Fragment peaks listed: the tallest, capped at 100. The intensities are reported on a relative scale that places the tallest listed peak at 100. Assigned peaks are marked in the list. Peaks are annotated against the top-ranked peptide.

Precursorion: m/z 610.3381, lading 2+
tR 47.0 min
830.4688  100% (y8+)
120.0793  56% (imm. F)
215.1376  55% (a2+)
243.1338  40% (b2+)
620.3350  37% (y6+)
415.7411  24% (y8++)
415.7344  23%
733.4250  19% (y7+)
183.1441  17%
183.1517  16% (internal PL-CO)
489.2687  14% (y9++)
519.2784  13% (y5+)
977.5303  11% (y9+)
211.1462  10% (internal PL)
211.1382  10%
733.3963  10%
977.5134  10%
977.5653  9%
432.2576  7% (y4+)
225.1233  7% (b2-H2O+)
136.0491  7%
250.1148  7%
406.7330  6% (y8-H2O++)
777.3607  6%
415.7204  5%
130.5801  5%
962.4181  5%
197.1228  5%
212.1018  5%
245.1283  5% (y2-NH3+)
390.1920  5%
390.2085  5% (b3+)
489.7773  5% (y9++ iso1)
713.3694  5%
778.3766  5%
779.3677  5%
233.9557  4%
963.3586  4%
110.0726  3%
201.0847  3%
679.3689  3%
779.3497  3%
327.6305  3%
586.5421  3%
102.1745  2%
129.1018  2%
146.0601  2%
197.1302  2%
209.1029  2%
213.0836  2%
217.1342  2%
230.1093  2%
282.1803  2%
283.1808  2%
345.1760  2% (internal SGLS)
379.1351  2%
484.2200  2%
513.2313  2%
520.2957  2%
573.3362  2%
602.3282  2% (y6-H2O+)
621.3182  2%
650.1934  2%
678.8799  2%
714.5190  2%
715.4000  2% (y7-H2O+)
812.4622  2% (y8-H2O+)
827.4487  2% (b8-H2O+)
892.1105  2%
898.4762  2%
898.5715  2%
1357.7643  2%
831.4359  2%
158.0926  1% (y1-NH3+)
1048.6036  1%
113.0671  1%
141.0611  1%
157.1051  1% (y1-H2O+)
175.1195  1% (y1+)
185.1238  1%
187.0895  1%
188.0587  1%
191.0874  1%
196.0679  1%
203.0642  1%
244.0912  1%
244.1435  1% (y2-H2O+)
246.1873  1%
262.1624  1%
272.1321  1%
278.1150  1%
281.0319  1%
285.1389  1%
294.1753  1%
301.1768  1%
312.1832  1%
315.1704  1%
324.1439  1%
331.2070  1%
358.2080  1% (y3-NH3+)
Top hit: ELFPLTSGLSR
Match probability: 99%
PTMs: none
Share of listed intensity explained: 64%
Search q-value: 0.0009

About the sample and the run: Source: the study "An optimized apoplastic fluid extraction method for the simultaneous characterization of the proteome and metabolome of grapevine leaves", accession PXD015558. Sample origin: Vitis vinifera. The sample: material: leaf apoplastic fluid; extract: apoplastic proteins, methanol/ammonium acetate precipitated, in-gel trypsin digest. The protein sample was treated with trypsin for digestion. What were the spectra measured on? TripleTOF 6600.